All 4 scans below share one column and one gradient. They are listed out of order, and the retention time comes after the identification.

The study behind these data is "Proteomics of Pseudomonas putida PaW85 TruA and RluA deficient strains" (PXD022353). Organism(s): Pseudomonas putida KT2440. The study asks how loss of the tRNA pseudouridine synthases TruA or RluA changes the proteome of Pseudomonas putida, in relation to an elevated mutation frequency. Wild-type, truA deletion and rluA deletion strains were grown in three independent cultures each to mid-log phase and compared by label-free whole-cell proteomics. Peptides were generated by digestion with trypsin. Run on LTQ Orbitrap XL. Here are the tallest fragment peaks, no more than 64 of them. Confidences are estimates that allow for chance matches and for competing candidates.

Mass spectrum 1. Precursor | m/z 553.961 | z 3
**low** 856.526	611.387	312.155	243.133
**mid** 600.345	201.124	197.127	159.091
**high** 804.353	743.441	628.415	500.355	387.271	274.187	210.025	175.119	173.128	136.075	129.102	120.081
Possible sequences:
1) WAGSLSSDIDQLLVR | almost certain, 99%
Explained peaks: 175.119 [y1+]; 274.187 [y2+]; 387.271 [y3+]; 500.355 [y4+]; 628.415 [y5+]; 743.441 [y6+]; 856.526 [y7+]; 804.353 [b8+]; 611.387 [y5-NH3+]; 173.128 [internal SL-CO]; 201.124 [internal SL]; 159.091 [Imm-W]
Retention time: 225.2 min

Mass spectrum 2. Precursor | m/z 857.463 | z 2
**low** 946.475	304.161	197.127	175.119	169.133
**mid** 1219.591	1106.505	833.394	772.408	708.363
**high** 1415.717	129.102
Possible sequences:
1) GLKPVLC[+57.0215]IGETLEER | almost certain, 99%
Explained peaks: 175.119 [y1+]; 304.161 [y2+]; 833.394 [y7+]; 946.475 [y8+]; 1106.505 [y9+]; 1219.591 [y10+]; 1415.717 [y12+]; 708.363 [y12++]; 772.408 [y13++]; 169.133 [internal PV-CO]; 197.127 [internal PV]
Retention time: 156.3 min

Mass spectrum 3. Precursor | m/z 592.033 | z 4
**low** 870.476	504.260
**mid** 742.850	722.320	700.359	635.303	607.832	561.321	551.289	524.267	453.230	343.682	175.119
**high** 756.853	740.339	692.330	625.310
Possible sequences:
1) RAVVC[+57.0215]NIGHFDNEIDTAFMR | almost certain, 99%
Explained peaks: 175.119 [y1+]; 453.230 [y3+]; 524.267 [y4+]; 625.310 [y5+]; 740.339 [y6+]; 700.359 [b6+]; 870.476 [b8+]; 504.260 [b9++]; 635.303 [b11++]; 692.330 [b12++]; 756.853 [b13++]; 722.320 [y6-H2O+]
Retention time: 163.4 min

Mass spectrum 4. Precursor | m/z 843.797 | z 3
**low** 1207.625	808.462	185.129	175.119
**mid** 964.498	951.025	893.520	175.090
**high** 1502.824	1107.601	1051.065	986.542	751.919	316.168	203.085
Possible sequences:
1) MALLEADVALPVVKDFVNSVKDR | highly likely, 90%
Explained peaks: 175.119 [y1+]; 1207.625 [y10+]; 1502.824 [y13+]; 751.919 [y13++]; 808.462 [y14++]; 893.520 [y16++]; 951.025 [y17++]; 986.542 [y18++]; 1051.065 [y19++]; 1107.601 [y20++]; 203.085 [b2+]; 316.168 [b3+]; 175.090 [a2+]; 185.129 [internal AL]
Retention time: 247.6 min